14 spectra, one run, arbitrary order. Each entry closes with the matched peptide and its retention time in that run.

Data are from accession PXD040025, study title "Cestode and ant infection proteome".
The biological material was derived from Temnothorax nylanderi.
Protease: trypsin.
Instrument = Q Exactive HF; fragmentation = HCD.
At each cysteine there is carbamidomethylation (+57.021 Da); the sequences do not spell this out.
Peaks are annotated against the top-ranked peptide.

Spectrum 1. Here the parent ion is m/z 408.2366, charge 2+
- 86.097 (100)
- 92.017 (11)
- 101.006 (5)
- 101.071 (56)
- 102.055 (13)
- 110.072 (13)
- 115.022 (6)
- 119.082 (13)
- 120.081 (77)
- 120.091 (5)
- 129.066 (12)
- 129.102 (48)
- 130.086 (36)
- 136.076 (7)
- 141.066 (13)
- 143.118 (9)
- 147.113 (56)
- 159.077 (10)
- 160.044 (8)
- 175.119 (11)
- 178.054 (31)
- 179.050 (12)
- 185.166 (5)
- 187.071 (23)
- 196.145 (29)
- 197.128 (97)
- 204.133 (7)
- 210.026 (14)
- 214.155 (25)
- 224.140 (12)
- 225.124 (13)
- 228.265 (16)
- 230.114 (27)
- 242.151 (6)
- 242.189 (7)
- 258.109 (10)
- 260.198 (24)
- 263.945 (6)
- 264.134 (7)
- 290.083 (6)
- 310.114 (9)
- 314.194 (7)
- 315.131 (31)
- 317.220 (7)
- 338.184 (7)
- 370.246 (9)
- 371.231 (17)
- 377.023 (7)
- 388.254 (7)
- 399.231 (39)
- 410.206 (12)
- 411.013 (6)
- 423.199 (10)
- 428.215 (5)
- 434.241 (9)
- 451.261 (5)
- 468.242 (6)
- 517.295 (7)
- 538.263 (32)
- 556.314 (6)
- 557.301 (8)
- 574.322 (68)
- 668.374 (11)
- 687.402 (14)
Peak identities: 147.11 is y1 +K | 260.20 is y2 +L | 388.25 is y3 +Q | 517.30 is y4 +E | 574.32 is y5 +G | 687.40 is y6 +L | 242.15 is b2 +QL | 428.22 is b4 +GE | 129.10 is y1-H2O | 130.09 is y1-NH3 | 370.25 is y3-H2O | 371.23 is y3-NH3 | 556.31 is y5-H2O | 557.30 is y5-NH3 | 224.14 is b2-H2O | 225.12 is b2-NH3 | 410.21 is b4-H2O | 538.26 is b5-H2O | 101.07 is a1 | 214.16 is a2 | 399.23 is parent-H2O 2+ | 159.08 is int. GE-CO | 187.07 is int. GE | 230.11 is int. EQ-CO | 258.11 is int. EQ | 315.13 is int. GEQ | 86.10 is immonium L/I | 102.06 is immonium E
ID: QLGEQLK - firm, 99%
RT (min): 31.2

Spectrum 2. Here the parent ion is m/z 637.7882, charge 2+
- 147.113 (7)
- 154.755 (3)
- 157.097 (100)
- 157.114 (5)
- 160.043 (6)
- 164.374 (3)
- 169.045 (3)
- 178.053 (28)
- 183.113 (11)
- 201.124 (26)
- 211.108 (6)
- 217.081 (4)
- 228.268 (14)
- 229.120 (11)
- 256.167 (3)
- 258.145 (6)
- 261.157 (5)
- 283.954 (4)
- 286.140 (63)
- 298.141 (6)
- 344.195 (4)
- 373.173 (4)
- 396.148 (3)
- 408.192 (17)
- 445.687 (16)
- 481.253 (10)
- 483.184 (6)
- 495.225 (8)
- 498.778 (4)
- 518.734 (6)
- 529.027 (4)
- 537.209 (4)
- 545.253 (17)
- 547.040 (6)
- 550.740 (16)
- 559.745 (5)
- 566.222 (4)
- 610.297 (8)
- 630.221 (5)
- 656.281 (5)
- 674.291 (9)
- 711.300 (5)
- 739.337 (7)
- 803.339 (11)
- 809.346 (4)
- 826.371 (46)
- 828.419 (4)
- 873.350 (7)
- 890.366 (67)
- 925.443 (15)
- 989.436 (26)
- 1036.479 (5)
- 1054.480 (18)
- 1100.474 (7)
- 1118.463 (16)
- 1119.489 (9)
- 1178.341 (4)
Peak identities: 147.11 is y1 +K | 261.16 is y2 +N | 408.19 is y3 +M[+15.9949] | 545.25 is y4 +H | 674.29 is y5 +E | 803.34 is y6 +E | 890.37 is y7 +S | 445.69 is y7 2+ | 989.44 is y8 +V | 495.23 is y8 2+ | 559.75 is y9 2+ +E | 157.10 is b2 +GV | 286.14 is b3 +E | 344.20 is y3-CH4SO | 481.25 is y4-CH4SO | 610.30 is y5-CH4SO | 656.28 is y5-H2O | 739.34 is y6-CH4SO | 826.37 is y7-CH4SO | 873.35 is y7-NH3 | 925.44 is y8-CH4SO | 1054.48 is y9-CH4SO | 1100.47 is y9-H2O | 550.74 is y9-H2O 2+ | 258.15 is a3 | 201.12 is int. VE-CO | 211.11 is int. VE-H2O | 217.08 is int. SE | 229.12 is int. VE | 483.18 is int. SEEH
ID: GVEVSEEHM[+15.9949]NK - firm, 99%
RT (min): 17.8

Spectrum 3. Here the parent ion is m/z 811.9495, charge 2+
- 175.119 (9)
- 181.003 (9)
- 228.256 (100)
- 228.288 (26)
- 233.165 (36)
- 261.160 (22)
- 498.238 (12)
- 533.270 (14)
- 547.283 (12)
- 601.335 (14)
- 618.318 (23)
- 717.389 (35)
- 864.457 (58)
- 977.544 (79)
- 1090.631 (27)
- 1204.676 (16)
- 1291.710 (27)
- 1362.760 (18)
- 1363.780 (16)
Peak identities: 175.12 is y1 +R | 547.28 is y5 | 618.32 is y6 +A | 717.39 is y7 +V | 864.46 is y8 +F | 977.54 is y9 +L | 1090.63 is y10 +I | 1204.68 is y11 +N | 1291.71 is y12 +S | 1362.76 is y13 +A | 261.16 is b2 +LF | 533.27 is b5 +ASN | 233.17 is a2
ID: LFASNILFVASEVGR - firm, 99%
RT (min): 110.8

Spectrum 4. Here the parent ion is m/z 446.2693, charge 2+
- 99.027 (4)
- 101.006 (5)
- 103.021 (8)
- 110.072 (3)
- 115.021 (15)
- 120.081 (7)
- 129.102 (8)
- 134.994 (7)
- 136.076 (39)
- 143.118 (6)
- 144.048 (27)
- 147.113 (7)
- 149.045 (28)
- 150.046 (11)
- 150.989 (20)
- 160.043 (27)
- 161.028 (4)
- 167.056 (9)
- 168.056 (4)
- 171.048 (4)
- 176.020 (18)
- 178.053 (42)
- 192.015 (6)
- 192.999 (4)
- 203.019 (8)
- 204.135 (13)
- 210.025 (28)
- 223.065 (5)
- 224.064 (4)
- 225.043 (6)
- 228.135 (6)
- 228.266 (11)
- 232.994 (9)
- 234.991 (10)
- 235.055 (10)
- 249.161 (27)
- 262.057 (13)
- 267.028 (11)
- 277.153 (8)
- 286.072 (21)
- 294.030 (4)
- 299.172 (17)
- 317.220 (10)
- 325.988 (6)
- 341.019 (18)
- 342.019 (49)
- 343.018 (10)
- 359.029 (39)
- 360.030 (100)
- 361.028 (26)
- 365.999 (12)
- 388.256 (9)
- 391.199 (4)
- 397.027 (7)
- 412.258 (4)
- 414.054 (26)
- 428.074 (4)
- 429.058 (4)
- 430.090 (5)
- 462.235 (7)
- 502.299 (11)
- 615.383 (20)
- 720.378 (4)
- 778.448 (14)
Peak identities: 147.11 is y1 +K | 204.14 is y2 +G | 317.22 is y3 +L | 388.26 is y4 +A | 502.30 is y5 +N | 615.38 is y6 +I | 778.45 is y7 +Y | 277.15 is b2 +IY | 129.10 is y1-H2O | 249.16 is a2 | 136.08 is immonium Y
ID: IYINALGK - firm, 99%
RT (min): 61.8

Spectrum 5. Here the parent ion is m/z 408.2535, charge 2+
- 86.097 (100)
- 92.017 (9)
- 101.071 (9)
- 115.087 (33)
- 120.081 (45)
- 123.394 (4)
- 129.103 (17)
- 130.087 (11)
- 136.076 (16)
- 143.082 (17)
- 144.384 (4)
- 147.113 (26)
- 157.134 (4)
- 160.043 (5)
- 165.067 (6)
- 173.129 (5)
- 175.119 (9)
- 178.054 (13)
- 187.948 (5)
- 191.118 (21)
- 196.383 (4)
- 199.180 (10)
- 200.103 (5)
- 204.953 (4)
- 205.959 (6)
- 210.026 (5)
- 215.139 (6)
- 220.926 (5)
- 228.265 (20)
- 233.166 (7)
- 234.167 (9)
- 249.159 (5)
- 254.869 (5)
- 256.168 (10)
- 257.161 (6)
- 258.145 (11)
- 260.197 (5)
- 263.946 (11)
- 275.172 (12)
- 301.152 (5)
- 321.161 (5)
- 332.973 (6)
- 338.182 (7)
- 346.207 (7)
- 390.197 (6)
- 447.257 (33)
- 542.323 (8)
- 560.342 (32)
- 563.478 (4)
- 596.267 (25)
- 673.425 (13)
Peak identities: 147.11 is y1 +K | 275.17 is y2 +Q | 346.21 is y3 +A | 447.26 is y4 +T | 560.34 is y5 +L | 673.43 is y6 +I | 143.08 is b2 +AA | 256.17 is b3 +I | 129.10 is y1-H2O | 130.09 is y1-NH3 | 257.16 is y2-H2O | 258.15 is y2-NH3 | 115.09 is a2 | 200.10 is int. AQ | 215.14 is int. LT | 301.15 is int. TAQ | 86.10 is immonium L/I | 101.07 is immonium Q
ID: AAILTAQK - firm, 99%
RT (min): 32.7

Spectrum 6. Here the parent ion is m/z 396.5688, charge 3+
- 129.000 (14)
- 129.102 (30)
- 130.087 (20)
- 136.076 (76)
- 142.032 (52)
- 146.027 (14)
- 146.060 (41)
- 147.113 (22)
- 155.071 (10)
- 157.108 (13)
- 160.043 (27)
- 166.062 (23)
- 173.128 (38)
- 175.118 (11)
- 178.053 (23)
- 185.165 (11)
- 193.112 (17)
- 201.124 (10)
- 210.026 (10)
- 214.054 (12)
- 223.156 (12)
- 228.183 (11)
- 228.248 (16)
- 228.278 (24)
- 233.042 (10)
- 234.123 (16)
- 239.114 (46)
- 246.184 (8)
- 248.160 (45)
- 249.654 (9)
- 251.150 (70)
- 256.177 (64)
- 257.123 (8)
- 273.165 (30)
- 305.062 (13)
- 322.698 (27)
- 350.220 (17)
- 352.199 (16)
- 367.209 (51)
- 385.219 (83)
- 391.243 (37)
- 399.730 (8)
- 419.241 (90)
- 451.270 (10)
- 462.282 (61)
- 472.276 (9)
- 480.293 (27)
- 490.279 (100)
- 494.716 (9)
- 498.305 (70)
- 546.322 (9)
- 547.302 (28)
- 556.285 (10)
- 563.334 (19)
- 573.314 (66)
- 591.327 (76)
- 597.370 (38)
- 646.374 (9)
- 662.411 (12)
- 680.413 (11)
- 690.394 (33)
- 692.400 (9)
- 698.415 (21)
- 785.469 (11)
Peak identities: 147.11 is y1 +K | 248.16 is y2 +T | 385.22 is y3 +H | 193.11 is y3 2+ | 498.31 is y4 +I | 249.65 is y4 2+ | 597.37 is y5 +V | 698.42 is y6 +T | 256.18 is b2 +RV | 419.24 is b3 +Y | 490.28 is b4 +A | 591.33 is b5 +T | 690.39 is b6 +V | 129.10 is y1-H2O | 130.09 is y1-NH3 | 367.21 is y3-H2O | 480.29 is y4-H2O | 680.41 is y6-H2O | 573.31 is b5-H2O | 785.47 is b7-H2O | 228.18 is a2 | 391.24 is a3 | 462.28 is a4 | 563.33 is a5 | 173.13 is int. TV-CO | 201.12 is int. TV | 223.16 is int. IH-CO | 239.11 is int. HT | 251.15 is int. IH | 350.22 is int. VIH | 352.20 is int. IHT | 451.27 is int. TVIH | 136.08 is immonium Y
ID: RVYATVIHTK - firm, 99%
RT (min): 27.3

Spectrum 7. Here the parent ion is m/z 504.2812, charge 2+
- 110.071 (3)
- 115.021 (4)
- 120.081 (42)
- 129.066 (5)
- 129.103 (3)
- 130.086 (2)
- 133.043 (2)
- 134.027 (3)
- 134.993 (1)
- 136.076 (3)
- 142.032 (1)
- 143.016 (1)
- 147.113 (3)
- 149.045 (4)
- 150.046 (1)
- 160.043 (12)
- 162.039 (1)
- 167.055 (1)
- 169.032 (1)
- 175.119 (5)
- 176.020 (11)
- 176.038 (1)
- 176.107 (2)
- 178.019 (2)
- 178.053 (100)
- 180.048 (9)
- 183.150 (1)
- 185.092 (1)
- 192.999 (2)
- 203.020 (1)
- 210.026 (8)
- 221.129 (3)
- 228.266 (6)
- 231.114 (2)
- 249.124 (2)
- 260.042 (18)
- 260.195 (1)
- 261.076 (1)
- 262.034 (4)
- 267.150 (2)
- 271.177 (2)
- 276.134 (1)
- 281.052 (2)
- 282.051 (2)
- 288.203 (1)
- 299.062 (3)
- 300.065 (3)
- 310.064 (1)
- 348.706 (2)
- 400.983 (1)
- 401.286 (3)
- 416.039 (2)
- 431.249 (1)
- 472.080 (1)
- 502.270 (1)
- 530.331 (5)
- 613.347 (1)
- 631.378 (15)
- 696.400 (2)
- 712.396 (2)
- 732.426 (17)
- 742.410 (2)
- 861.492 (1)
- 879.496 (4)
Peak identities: 175.12 is y1 +R | 288.20 is y2 +L | 401.29 is y3 +I | 530.33 is y4 +E | 631.38 is y5 +T | 732.43 is y6 +T | 879.50 is y7 +F | 129.07 is b2 +GA | 276.13 is b3 +F | 271.18 is y2-NH3 | 861.49 is y7-H2O | 431.25 is y7-H2O 2+ | 120.08 is immonium F
ID: GAFTTEILR - firm, 99%
RT (min): 70.9

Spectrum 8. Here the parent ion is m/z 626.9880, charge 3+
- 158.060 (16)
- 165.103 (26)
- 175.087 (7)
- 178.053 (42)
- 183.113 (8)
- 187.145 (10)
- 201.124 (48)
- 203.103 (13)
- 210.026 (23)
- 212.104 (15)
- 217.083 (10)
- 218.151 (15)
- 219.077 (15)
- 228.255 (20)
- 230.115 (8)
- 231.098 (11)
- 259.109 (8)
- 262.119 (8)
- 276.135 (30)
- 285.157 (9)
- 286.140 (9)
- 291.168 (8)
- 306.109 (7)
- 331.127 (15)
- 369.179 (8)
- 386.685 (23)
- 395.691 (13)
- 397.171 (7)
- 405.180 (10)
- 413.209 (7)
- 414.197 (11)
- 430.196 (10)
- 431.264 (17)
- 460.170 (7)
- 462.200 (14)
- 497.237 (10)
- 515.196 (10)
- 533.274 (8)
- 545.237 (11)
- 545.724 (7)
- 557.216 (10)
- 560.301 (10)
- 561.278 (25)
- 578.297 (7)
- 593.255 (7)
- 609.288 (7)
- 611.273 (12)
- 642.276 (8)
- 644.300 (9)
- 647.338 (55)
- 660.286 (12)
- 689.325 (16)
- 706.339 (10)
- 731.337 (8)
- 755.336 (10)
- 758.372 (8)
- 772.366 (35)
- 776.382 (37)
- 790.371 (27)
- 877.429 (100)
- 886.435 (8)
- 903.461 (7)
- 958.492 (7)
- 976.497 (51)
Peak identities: 218.15 is y2 +AK | 431.26 is y4 +NV | 560.30 is y5 +E | 647.34 is y6 +S | 776.38 is y7 +E | 877.43 is y8 +T | 976.50 is y9 +V | 276.14 is b2 +FQ | 405.18 is b3 +E | 462.20 is b4 +G | 689.33 is b6 +VQ | 790.37 is b7 +T | 903.46 is b8 +L | 201.12 is y2-NH3 | 758.37 is y7-H2O | 958.49 is y9-H2O | 259.11 is b2-NH3 | 772.37 is b7-H2O | 886.44 is b8-NH3 | 203.10 is int. TE-CO | 212.10 is int. QT-H2O | 217.08 is int. ES | 230.12 is int. QT | 231.10 is int. TE | 285.16 is int. GVQ | 286.14 is int. EGV | 331.13 is int. SEN | 414.20 is int. QEGV | 430.20 is int. SENV | 460.17 is int. ESEN
ID: FQEGVQTLVTESENVAK - firm, 99%
RT (min): 82.4

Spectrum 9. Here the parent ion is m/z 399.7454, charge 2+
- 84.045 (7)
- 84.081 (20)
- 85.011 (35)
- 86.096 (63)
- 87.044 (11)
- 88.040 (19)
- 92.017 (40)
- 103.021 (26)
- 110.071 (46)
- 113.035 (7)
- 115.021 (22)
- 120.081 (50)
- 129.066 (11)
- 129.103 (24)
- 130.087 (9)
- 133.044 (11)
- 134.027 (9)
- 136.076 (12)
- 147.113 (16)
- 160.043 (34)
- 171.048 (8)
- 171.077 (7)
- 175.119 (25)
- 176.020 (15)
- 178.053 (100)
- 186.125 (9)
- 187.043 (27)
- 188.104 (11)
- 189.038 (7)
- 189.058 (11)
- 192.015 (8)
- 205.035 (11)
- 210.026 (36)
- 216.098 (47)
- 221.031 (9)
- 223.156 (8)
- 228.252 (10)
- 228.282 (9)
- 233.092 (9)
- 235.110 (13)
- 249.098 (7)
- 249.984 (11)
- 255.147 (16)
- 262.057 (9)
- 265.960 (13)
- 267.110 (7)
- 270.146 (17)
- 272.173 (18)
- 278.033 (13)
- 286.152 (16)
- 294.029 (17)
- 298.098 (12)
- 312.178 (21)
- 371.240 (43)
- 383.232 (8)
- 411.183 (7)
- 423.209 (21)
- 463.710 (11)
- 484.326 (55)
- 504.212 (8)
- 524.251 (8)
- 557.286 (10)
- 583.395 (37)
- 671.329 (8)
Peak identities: 175.12 is y1 +R | 272.17 is y2 +P | 371.24 is y3 +V | 484.33 is y4 +I | 583.40 is y5 +V | 216.10 is b2 +TN | 255.15 is y2-NH3 | 188.10 is a2 | 86.10 is immonium L/I
ID: TNVIVPR - firm, 99%
RT (min): 40.5

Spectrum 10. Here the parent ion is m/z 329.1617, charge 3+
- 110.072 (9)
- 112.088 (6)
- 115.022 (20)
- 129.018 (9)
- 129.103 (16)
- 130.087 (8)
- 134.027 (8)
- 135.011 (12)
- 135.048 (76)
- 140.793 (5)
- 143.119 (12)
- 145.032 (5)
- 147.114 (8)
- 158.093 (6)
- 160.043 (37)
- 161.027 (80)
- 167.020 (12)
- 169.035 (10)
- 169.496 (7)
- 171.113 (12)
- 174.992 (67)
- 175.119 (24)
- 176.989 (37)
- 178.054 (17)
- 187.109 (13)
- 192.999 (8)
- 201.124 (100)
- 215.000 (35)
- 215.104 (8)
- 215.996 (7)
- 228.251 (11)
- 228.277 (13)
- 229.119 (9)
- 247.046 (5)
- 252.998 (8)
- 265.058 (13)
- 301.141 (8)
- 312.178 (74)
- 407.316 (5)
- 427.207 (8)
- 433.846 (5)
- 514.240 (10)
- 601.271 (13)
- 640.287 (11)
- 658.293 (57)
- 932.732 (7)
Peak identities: 175.12 is y1 +R | 312.18 is y2 +H | 427.21 is y3 +D | 514.24 is y4 +S | 601.27 is y5 +S | 301.14 is y5 2+ | 658.29 is y6 +G | 215.10 is b2 +VD | 158.09 is y1-NH3 | 640.29 is y6-H2O | 187.11 is a2 | 110.07 is immonium H | 112.09 is immonium R-NH3
ID: VDLGSSDHR - firm, 99%
RT (min): 20.5

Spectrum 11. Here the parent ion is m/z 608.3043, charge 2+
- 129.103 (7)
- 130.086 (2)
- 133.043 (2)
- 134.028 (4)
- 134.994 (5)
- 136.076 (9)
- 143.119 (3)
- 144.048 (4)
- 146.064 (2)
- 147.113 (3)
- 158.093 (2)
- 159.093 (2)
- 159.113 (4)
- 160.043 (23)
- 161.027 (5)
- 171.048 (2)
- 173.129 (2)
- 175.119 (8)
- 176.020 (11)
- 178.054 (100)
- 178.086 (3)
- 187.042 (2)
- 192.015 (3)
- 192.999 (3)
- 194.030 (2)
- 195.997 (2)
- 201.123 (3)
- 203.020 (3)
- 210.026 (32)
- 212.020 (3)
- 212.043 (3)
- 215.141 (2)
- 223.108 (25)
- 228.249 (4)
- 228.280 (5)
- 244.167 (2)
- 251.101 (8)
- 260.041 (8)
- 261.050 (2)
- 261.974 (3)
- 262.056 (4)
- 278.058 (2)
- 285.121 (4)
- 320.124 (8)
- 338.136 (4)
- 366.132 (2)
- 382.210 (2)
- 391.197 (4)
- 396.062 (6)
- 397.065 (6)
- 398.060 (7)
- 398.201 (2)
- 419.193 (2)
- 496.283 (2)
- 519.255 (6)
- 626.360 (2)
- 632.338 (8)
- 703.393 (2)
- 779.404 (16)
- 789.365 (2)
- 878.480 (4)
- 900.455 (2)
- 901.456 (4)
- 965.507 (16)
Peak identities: 175.12 is y1 +R | 391.20 is y3 +TD | 519.26 is y4 +Q | 632.34 is y5 +I | 779.40 is y6 +F | 878.48 is y7 +V | 965.51 is y8 +S | 251.10 is b2 +SY | 338.14 is b3 +S | 158.09 is y1-NH3 | 320.12 is b3-H2O | 419.19 is b4-H2O | 223.11 is a2 | 136.08 is immonium Y
ID: SYSVFIQTDR - firm, 99%
RT (min): 66.9

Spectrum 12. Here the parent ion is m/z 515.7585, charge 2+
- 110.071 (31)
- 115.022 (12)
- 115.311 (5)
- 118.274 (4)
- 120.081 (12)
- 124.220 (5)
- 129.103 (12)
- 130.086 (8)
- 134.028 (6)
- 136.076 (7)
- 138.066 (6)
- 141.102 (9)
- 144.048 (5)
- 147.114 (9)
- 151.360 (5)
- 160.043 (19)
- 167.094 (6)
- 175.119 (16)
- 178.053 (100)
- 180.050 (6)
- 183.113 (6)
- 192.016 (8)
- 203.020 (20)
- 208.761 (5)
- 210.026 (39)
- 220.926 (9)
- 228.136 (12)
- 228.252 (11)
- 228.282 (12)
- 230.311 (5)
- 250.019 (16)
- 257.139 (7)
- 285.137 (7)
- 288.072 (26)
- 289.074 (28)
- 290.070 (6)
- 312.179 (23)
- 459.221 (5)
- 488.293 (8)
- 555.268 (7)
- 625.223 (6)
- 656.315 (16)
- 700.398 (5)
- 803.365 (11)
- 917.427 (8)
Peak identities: 175.12 is y1 +R | 312.18 is y2 +H | 555.27 is y4 +QD | 656.32 is y5 +T | 917.43 is y7 +NF | 459.22 is y7 2+ | 228.14 is b2 +LN | 110.07 is immonium H | 120.08 is immonium F
ID: LNFTQDHR - firm, 99%
RT (min): 30.1

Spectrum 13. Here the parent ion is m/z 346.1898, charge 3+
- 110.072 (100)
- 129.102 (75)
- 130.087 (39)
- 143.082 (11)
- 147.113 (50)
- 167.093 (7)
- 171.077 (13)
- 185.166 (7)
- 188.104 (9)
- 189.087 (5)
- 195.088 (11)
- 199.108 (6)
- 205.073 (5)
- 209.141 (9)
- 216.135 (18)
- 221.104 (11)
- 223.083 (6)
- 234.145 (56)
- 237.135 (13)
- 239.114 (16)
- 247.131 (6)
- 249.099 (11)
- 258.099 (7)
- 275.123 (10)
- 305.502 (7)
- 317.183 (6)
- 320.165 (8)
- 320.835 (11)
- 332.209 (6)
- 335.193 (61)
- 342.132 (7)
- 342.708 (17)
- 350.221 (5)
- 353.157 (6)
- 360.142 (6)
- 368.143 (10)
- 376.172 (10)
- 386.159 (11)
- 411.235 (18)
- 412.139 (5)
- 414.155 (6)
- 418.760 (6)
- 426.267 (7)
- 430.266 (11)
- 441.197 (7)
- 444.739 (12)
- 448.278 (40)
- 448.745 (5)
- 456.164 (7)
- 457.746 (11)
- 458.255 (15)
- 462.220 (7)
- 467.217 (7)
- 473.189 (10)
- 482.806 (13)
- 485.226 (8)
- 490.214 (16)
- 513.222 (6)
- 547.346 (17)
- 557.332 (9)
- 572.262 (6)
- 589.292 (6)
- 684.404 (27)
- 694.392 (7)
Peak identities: 147.11 is y1 +K | 234.15 is y2 +S | 335.19 is y3 +T | 448.28 is y4 +L | 547.35 is y5 +V | 684.40 is y6 +H | 342.71 is y6 2+ | 411.24 is y7 2+ +H | 353.16 is b3 +NTH | 490.21 is b4 +H | 129.10 is y1-H2O | 130.09 is y1-NH3 | 216.14 is y2-H2O | 317.18 is y3-H2O | 430.27 is y4-H2O | 473.19 is b4-NH3 | 572.26 is b5-NH3 | 188.10 is a2 | 462.22 is a4 | 171.08 is int. TS-H2O | 189.09 is int. TS | 209.14 is int. HV-CO | 221.10 is int. TH-H2O | 237.14 is int. HV | 239.11 is int. TH | 247.13 is int. HH-CO | 275.12 is int. HH | 350.22 is int. HVL | 376.17 is int. THH | 110.07 is immonium H
ID: NTHHVLTSK - firm, 99%
RT (min): 13.7

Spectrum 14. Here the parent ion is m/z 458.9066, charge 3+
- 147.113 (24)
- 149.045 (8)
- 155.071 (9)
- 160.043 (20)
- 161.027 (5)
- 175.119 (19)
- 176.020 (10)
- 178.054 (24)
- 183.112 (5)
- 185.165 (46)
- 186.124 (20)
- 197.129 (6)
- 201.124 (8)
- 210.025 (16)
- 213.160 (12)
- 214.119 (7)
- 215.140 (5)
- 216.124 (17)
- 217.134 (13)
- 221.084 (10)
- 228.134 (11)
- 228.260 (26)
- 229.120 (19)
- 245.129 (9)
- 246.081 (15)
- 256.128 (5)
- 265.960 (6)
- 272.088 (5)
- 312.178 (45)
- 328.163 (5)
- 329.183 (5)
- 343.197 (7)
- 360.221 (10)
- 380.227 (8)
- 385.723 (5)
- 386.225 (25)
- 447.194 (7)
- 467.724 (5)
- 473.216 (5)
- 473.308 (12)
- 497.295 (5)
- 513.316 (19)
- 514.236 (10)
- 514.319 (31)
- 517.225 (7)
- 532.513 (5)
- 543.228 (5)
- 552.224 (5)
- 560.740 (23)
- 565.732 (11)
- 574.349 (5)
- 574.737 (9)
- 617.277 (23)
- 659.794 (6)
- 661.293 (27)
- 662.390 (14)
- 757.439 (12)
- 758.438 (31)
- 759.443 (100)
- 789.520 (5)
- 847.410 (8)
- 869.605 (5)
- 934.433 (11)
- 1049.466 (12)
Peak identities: 175.12 is y1 +R | 312.18 is y2 +H | 514.24 is y4 +SD | 847.41 is y7 +SVF | 934.43 is y8 +S | 467.72 is y8 2+ | 1049.47 is y9 +D | 213.16 is b2 +IV | 185.17 is a2
ID: IVLDSSVFSDHR - firm, 99%
RT (min): 70.9